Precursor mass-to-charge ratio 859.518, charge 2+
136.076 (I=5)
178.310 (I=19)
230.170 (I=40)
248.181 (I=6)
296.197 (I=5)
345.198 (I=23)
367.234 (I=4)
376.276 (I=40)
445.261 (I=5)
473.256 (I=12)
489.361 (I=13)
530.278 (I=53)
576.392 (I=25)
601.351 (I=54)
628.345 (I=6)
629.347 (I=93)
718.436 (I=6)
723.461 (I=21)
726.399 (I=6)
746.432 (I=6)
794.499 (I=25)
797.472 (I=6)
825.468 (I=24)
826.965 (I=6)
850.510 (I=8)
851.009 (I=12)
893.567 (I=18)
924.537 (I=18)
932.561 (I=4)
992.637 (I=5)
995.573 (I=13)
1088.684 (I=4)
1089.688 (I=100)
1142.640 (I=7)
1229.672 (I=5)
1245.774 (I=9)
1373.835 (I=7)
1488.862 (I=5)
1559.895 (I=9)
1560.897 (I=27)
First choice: [+229.1629]-DQGVPVVAFSLK[+229.1629] - confident, 99%
Modified residues: a TMT 6/10/11-plex tag on the N-terminus and a TMT 6/10/11-plex tag on K12 | Share of listed intensity explained: 86% | Cleavages seen: 11 of 11 | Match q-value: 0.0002 | Measured neutral mass: 1717.021 Da | Residues the ladder does not order: none
Explained peaks:
136.076 (I=5) <none>
178.310 (I=19) <none>
230.170 (I=40) <whole tag>
248.181 (I=6) <none>
296.197 (I=5) <VPV internal>
345.198 (I=23) <b1>
367.234 (I=4) <PVVA internal>
376.276 (I=40) <y1>
445.261 (I=5) <a2>
473.256 (I=12) <b2>
489.361 (I=13) <y2>
530.278 (I=53) <b3>
576.392 (I=25) <y3>
601.351 (I=54) <a4>
628.345 (I=6) <none>
629.347 (I=93) <b4>
718.436 (I=6) <none>
723.461 (I=21) <y4>
726.399 (I=6) <b5>
746.432 (I=6) <none>
794.499 (I=25) <y5>
797.472 (I=6) <a6>
825.468 (I=24) <b6>
826.965 (I=6) <none>
850.510 (I=8) <prec-H2O++>
851.009 (I=12) <prec-NH3++>
893.567 (I=18) <y6>
924.537 (I=18) <b7>
932.561 (I=4) <none>
992.637 (I=5) <y7>
995.573 (I=13) <b8>
1088.684 (I=4) <none>
1089.688 (I=100) <y8>
1142.640 (I=7) <b9>
1229.672 (I=5) <b10>
1245.774 (I=9) <y10>
1373.835 (I=7) <y11>
1488.862 (I=5) <none>
1559.895 (I=9) <none>
1560.897 (I=27) <none>

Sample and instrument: The sample derives from Arabidopsis thaliana. Protein cleavage by trypsin. These are HCD spectra acquired on Orbitrap Fusion Lumos.